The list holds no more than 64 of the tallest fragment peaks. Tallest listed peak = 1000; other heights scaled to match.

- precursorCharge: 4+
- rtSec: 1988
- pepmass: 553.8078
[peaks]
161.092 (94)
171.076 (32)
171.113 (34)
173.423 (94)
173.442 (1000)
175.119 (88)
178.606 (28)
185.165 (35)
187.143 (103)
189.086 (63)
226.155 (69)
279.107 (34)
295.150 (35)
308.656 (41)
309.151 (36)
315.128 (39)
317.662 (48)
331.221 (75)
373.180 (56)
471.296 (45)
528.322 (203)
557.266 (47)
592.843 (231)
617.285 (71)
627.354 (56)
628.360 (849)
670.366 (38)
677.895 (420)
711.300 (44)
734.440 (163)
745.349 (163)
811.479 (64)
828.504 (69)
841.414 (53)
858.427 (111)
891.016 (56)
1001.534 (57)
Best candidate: STDKNAQLVAENIALAIERR (confidence 0.99)
PTMs: none
Calculated monoisotopic mass: 2211.1971 Da
Mass error: +2.2 ppm
Share of listed intensity explained: 65%
Bonds covered: 12 of 19
From protein: Small ribosomal subunit protein uS3 (rpsC, Q18CG5)
Species: Clostridioides difficile
Observed mass: 2211.202 Da
Order not fixed by the main ion series: S1-T2, D3-K4, N5-A6, A14-E18
Peak identities:
161.092: a2
171.076: b2-H2O
171.113: VA internal
175.119: y1
189.086: b2
309.151: b6++
315.128: AEN internal
331.221: y2
373.180: b7++
471.296: y8++
528.322: y9++
592.843: y10++
617.285: b6
627.354: y5-NH3
628.360: y11++
677.895: y12++
734.440: y13++
745.349: b7
811.479: y7-NH3
828.504: y7
841.414: b8-NH3
858.427: b8
891.016: y16++

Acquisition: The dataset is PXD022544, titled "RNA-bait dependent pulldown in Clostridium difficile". The sample was taken from Clostridioides difficile 630. Sample conditions: strain: 630; material: cell lysate; extract: RNA-bait pull-down eluate (streptavidin beads). enzyme=trypsin. For these measurements the instrument was Orbitrap Fusion and fragmentation was done by HCD.